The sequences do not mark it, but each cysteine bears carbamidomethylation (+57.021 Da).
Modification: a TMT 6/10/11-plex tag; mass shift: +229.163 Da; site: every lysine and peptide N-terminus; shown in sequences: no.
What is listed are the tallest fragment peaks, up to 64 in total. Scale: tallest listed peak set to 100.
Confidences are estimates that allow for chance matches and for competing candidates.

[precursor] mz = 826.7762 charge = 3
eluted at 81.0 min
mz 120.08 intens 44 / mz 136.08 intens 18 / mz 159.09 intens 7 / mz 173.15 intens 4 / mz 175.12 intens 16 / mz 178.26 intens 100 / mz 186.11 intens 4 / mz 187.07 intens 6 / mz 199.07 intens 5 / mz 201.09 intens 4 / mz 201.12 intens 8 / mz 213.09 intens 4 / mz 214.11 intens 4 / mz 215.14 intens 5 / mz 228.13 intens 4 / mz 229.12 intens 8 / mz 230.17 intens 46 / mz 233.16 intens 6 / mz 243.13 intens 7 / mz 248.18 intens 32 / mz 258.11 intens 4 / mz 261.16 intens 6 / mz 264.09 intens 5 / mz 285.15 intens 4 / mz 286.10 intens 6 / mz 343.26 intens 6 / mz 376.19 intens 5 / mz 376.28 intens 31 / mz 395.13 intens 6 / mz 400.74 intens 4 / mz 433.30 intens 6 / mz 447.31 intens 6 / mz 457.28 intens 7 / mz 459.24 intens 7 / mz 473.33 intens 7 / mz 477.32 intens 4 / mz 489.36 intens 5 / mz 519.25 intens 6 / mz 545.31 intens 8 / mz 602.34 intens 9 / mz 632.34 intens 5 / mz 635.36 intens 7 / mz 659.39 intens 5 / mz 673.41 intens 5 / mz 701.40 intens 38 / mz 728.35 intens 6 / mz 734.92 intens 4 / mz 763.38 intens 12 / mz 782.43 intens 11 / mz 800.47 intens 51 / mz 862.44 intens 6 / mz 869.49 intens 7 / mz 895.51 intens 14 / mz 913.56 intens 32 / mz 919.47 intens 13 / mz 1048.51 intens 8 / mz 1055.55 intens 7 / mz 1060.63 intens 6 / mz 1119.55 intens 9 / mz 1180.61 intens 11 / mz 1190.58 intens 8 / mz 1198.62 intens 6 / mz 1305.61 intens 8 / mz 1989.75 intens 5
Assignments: 175.12 -> y1 +R, 519.25 -> y4 +NTE, 632.34 -> y5 +L, 763.38 -> y6 +M, 862.44 -> y7 +V, 919.47 -> y8 +G, 1048.51 -> y9 +E, 1119.55 -> y10 +A, 1190.58 -> y11 +A, 1305.61 -> y12 +D, 343.26 -> b1 +I, 545.31 -> b3 +SD, 602.34 -> b4 +G, 701.40 -> b5 +V, 800.47 -> b6 +V, 913.56 -> b7 +L, 1060.63 -> b8 +F, 673.41 -> a5, 258.11 -> int DAA, 376.19 -> int FID, 120.08 -> Imm-F, 230.17 -> cleaved tag
Ranked matches:
1. ISDGVVLFIDAAEGVMLNTER, probability 99%
From protein: 116 kDa U5 small nuclear ribonucleoprotein component (Eftud2, G3HLL4); Residues: 221-241; Protein's organism: Cricetulus griseus

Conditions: Sample species: Cricetulus griseus. The sample: tmt channels: CHO-K1-IgG cells, CHL-YN-IgG cells, lung tissue (triplicates); fraction: 12. The digesting enzyme was trypsin. Instrument = Orbitrap Fusion Lumos; fragmentation = HCD.